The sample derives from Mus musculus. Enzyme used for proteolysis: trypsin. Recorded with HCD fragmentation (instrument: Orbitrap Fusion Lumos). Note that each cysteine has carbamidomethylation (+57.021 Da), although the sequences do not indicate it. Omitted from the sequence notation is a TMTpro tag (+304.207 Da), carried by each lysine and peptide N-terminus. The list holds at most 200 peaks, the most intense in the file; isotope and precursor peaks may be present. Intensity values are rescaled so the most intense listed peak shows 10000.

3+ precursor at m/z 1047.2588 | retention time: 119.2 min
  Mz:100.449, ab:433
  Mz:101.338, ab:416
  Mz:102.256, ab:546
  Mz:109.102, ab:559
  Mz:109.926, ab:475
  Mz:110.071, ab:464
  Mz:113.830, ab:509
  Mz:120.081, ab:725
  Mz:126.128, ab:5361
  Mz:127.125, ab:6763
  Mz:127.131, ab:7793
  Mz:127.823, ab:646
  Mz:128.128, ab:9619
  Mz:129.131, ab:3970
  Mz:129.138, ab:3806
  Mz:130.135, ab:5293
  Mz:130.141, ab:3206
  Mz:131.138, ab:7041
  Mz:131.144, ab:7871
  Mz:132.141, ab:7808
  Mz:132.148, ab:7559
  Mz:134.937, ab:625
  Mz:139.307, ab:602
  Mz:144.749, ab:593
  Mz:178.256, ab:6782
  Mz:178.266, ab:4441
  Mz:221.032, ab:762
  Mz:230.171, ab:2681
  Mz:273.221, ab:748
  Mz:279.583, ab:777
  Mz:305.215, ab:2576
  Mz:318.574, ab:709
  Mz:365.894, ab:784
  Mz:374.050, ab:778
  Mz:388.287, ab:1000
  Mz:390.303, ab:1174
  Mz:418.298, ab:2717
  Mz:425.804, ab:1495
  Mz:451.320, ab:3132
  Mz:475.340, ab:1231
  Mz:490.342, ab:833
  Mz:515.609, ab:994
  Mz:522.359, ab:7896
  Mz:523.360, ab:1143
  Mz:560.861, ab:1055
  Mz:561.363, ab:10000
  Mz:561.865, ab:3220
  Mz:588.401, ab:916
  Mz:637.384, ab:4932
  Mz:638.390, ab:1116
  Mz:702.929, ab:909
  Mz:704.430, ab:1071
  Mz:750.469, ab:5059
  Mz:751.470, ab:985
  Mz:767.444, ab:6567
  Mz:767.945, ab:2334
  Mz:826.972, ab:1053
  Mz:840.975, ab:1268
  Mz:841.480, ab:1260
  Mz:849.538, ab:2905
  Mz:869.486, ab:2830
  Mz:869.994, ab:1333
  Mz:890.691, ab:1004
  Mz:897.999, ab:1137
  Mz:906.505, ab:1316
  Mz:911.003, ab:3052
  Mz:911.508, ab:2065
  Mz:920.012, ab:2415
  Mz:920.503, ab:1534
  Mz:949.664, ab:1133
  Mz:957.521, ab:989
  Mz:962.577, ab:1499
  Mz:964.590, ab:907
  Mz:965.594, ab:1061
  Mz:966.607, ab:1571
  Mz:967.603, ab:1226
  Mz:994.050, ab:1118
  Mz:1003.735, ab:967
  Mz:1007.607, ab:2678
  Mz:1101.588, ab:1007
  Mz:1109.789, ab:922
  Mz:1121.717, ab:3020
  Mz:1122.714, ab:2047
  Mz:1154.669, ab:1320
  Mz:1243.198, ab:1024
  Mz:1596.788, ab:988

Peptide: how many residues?
It has 21 residues.

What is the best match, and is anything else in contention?
IKVGDPAEDFGTFFSAVIDAK (99%)

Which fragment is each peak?
561.363 = b5(2+), 128.128 = reporter, 522.359 = y2, 131.144 = reporter, 132.141 = reporter, 127.131 = reporter, 132.148 = reporter, 131.138 = reporter, 127.125 = reporter, 767.444 = b9(2+), 126.128 = reporter, 130.135 = reporter, 750.469 = y4, 637.384 = y3, 129.131 = reporter, 129.138 = reporter, 561.865 = b5(2+)+i, 130.141 = reporter, 451.320 = y1, 911.003 = b12-H2O(2+), 1121.717 = b5, 849.538 = y5, 869.486 = b11(2+), 418.298 = b1, 1007.607 = y7, 305.215 = intact tag, 920.012 = b12(2+), 767.945 = b9(2+)+i, 911.508 = b12-H2O(2+)+i, 1122.714 = b5+i, 425.804 = b2(2+), 869.994 = b11(2+)+i, 1154.669 = y8, 840.975 = b10(2+), 841.480 = b10(2+)+i, 475.340 = b3(2+), 390.303 = a1, 523.360 = y2+i, 949.664 = b3, 638.390 = y3+i, 704.430 = internal-KVGD, 1101.588 = b15-H2O(2+), 751.470 = y4+i, 120.081 = imm F

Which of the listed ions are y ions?
y1, y2, y3, y4, y5, y7 and y8.